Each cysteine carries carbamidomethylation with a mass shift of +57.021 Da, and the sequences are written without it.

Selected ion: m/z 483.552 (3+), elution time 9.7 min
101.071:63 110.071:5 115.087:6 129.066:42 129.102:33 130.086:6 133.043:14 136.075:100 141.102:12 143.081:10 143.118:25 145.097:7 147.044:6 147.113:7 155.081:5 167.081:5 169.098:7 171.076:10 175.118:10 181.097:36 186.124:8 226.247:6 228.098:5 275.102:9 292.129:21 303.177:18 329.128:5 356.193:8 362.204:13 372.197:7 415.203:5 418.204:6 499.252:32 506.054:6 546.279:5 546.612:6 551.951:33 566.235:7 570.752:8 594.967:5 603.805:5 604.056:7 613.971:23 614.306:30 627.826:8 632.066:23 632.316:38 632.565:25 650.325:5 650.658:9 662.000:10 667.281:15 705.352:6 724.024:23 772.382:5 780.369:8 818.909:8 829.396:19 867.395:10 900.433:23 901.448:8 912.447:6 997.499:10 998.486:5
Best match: YQCPAGCLHSGAK
P(correct): 0.99
Calculated mass: 1447.6337 Da; Cleavages seen: 7 of 12; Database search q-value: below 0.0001; Neutral mass: 1447.634 Da; Order taken from the database: Y1-Q2, C7-H9, S10-A12
Explained peaks:
101.071 imm Q
110.071 imm H
129.102 y1-18
130.086 y1-17
133.043 imm C(cam)
136.075 imm Y
147.113 y1
275.102 b2-17
292.129 b2
329.128 internal CPA
362.204 y4
415.203 y8(2+)
499.252 y10(2+)
570.752 y11-17(2+)
772.382 y7
829.396 y8
900.433 y9
997.499 y10

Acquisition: Digestion enzyme: trypsin. Instrument used: Orbitrap Exploris 480.